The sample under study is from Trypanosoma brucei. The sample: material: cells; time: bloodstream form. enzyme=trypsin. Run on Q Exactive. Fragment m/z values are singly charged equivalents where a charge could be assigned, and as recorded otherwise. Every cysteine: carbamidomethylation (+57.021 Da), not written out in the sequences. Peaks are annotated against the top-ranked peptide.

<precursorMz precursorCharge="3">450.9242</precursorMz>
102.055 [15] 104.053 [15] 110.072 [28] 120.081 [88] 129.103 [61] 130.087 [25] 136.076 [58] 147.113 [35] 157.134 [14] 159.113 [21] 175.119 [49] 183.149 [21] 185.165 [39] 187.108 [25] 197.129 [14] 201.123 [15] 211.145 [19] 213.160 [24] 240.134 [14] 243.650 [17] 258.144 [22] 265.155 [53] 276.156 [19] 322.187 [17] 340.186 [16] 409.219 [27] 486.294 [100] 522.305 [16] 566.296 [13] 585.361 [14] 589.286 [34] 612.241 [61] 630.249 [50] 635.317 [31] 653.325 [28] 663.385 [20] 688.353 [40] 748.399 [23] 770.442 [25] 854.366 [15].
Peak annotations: 147.113 is y1 +K, 276.156 is y2 +E, 486.294 is y4 +PL, 243.650 is y4^2, 585.361 is y5 +V, 201.123 is b2 +IS, 566.296 is b5 +HEV, 653.325 is b6 +S, 129.103 is y1-18, 130.087 is y1-17, 258.144 is y2-18, 635.317 is b6-18, 748.399 is b7-18, 340.186 is internal-PLE, 102.055 is imm E, 110.072 is imm H
Candidate: ISHEVSIVPLEK, probability 0.99
Modified residues: none
Chemical formula: C61H103N15O19
Theoretical neutral mass: 1349.7555 Da
Explained intensity: 38%
Species: Trypanosoma brucei